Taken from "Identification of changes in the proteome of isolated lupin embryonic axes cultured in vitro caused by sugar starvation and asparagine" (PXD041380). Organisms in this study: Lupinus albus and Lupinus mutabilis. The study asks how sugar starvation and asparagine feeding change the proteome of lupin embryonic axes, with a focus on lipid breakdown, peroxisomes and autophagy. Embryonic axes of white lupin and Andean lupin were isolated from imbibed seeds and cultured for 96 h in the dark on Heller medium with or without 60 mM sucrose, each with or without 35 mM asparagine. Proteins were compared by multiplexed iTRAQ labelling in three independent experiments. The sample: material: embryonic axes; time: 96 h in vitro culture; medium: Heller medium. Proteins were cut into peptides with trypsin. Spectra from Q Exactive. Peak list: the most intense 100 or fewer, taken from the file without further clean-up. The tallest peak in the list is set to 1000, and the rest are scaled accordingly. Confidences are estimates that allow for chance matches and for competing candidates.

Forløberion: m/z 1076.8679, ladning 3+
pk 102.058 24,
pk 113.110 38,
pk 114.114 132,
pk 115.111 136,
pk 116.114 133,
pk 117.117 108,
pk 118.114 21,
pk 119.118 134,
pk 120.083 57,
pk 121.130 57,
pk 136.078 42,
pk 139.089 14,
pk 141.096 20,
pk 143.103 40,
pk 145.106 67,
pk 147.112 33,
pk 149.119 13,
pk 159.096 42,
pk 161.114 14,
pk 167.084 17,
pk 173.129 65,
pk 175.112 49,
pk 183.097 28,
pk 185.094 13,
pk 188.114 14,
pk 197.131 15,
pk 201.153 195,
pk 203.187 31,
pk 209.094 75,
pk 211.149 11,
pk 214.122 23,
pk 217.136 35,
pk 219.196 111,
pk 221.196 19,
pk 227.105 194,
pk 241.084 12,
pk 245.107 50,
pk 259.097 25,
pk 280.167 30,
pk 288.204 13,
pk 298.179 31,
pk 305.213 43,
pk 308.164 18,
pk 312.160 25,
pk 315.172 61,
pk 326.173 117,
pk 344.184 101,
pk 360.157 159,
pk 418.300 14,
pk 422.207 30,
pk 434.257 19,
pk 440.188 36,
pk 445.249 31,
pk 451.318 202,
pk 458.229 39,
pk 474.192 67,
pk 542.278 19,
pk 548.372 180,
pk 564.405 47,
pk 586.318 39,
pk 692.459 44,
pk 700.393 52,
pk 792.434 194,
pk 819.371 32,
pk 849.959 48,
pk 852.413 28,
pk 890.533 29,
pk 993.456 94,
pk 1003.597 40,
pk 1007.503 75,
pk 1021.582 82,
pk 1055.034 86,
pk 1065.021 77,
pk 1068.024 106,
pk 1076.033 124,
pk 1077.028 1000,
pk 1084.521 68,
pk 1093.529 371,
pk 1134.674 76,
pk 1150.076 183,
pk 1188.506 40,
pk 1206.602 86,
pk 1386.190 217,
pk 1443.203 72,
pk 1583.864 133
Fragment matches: 451.318 y1 +K(itraq8), 564.405 y2 +L, 692.459 y3 +Q, 1021.582 y6 +EAE, 1134.674 y7 +I, 700.393 y9(2+) +HQ, 1583.864 y11 +PS, 792.434 y11(2+), 849.959 y12(2+) +D, 1007.503 y15(2+) +DAE, 1065.021 y16(2+) +D, 1093.529 y17(2+) +G, 1150.076 y18(2+) +L, 1206.602 y19(2+) +L, 1386.190 y22(2+) +PFD, 1443.203 y23(2+) +N, 344.184 b3 +(ac)-TTV, 458.229 b4 +N, 1084.521 y17-H2O(2+), 227.105 b2-H2O, 326.173 b3-H2O, 185.094 internal PS, 360.157 internal PFD, 305.213 cleaved tag, 113.110 reporter, 114.114 reporter, 115.111 reporter, 116.114 reporter, 117.117 reporter, 118.114 reporter, 119.118 reporter
Rank 1: (ac)-TTVNPFDLLGDDAEDPSHQIEAEQLK(itraq8)
Confidence: high, 99%
Formula: C133[13C]7H218N35[15N]O51 | Calculated mass: 3227.5777 Da | Mass error: +1.3 ppm | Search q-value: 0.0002 | From protein: Hyaluronan/mRNA-binding protein domain-containing protein (LLUT_LOCUS3936, A0AAV1W1F3) | Location: 2-27 | Precursor neutral mass: 3227.582 Da